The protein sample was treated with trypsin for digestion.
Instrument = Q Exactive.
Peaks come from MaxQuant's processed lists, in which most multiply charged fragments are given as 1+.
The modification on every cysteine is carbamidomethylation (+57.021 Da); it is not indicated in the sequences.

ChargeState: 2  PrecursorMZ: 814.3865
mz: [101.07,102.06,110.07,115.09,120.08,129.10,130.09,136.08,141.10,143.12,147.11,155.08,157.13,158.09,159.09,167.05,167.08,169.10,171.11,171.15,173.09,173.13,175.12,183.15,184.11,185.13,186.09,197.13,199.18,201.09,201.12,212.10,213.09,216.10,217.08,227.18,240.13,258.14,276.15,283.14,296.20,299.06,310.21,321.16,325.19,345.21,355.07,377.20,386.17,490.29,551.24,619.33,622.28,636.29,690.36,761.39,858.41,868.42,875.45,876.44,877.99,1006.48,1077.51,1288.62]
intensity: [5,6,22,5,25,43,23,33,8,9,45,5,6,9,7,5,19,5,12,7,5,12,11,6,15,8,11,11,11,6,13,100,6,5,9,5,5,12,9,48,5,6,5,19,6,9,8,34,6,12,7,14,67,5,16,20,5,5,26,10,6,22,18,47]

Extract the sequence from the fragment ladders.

Given a precursor m/z of 814.3865 and a charge of 2+, the neutral mass equals 1626.758 Da.

Take water plus a proton (19.018) as the start and read the y series from the C-terminus:
y1 147.11: +128.09 = K
y2 276.15: +129.04 = E
y3 377.20: +101.05 = T
y4 490.29: +113.09 = L/I
y5 619.33: +129.04 = E
y6 690.36: +71.03 = A
y7 761.39: +71.03 = A
y8 875.45: +114.06 = N
y9 1006.48: +131.03 = M
y10 1077.51: +71.03 = A
y12 1288.62: +211.11 = a gap consistent with N + P
From the last y ion up to MH+: 339.15 = a gap, left open

With a proton (1.007) as the starting point, the b ladder from the N-terminus reads:
b ion 551.24: +550.23 = a gap, left open
b ion 622.28: +71.04 = A

Partial sequence: <339.15><211.11>AMNAAELTEK. L = Leu or Ile.

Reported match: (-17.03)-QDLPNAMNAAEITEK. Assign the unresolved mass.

The gap of 339.15 is (-17.03)-QDL, calculated 339.143.
The gap of 211.11 is PN, calculated 211.096.
Peptide mass: 1626.756 Da (calculated).

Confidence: high, 99%
Explained peaks:
immonium Q: 101.07
immonium E: 102.06
y1-18: 129.10
y1-17: 130.09
y1: 147.11
y2-18: 258.14
y2: 276.15
int PNA: 283.14
int LPN: 325.19
y3: 377.20
y4: 490.29
b5: 551.24
y5: 619.33
b6: 622.28
y12-17^2: 636.29
y6: 690.36
y7: 761.39
y8-17: 858.41
y8: 875.45
y9: 1006.48
y10: 1077.51
y12: 1288.62